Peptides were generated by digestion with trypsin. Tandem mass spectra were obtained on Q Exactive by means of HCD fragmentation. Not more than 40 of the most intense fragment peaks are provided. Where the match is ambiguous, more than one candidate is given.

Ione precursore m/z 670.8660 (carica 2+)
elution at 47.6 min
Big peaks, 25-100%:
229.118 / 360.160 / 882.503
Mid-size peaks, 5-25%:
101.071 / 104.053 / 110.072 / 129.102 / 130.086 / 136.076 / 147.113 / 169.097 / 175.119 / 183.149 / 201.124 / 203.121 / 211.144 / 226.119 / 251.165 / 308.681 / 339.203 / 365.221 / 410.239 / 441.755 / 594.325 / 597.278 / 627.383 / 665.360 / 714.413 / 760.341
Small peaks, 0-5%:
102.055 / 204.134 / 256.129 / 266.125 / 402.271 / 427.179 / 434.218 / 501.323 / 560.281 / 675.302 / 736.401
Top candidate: VEMVPASPQLAAK, 0.99
Molecular formula: C59H101N15O18S
Precursor error: +0.4 ppm
Matched intensity: 68%
Backbone bonds with an ion: 7 of 12
Measured neutral mass: 1339.717 Da
Order taken from the database: V1-E2, P5-A6, P8-Q9, L10-A12
Fragment ions:
y1 147.113
y4 402.271
y6 627.383
y7 714.413
y9 882.503
y9^2+ 441.755
b2 229.118
b3 360.160
y1-H2O 129.102
y1-NH3 130.086
a2 201.124
internal-PA 169.097
internal-PQ 226.119
internal-PAS 256.129
internal-PQL 339.203
internal-PQLA 410.239
internal-PASPQL 594.325
Imm-Q 101.071
Imm-E 102.055
Imm-M 104.053